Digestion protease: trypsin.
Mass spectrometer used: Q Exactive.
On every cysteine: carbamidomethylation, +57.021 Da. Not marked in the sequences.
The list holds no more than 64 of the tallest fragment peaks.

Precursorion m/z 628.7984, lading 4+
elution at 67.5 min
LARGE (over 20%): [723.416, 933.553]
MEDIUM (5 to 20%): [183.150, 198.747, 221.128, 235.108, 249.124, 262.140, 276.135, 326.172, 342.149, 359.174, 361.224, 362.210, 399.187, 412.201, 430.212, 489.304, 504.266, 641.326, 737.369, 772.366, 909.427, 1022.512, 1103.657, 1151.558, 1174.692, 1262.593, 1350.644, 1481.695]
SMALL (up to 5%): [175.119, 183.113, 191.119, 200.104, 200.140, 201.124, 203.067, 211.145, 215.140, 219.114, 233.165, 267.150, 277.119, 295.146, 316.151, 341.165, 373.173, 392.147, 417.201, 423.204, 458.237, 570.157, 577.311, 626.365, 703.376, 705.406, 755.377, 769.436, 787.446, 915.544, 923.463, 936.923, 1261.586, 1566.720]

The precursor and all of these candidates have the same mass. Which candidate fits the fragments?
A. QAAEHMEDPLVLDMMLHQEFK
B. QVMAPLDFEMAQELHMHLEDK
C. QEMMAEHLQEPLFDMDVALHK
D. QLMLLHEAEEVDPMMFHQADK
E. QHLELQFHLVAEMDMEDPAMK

Choice B, QVMAPLDFEMAQELHMHLEDK. Ion matches (b and y): 1 for A, 13 for B, 2 for C, 3 for D and 0 for E.

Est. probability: 99%
What each peak is:
- a2, 200.14
- y2, 262.14
- internal PLD, 326.17
- b3-H2O, 341.17
- b3-NH3, 342.15
- b3, 359.17
- y3-H2O, 373.17
- internal DFE, 392.15
- b4-H2O, 412.20
- b4, 430.21
- y4, 504.27
- y5, 641.33
- b7-H2O, 737.37
- b7, 755.38
- y6, 772.37
- y7, 909.43
- y15(2+), 936.92
- y8, 1022.51
- y9, 1151.56
- y10-NH3, 1262.59
- y11, 1350.64
- y12, 1481.70
Likely also present: SDLTFFAGIPLPHGATLK, 3+, precursor 629.01. Ions: b2 203.07, b3 316.15, b4 417.20, y5 489.30, y6 626.37, y7 723.42, y9 933.55, y11 1103.66, y12 1174.69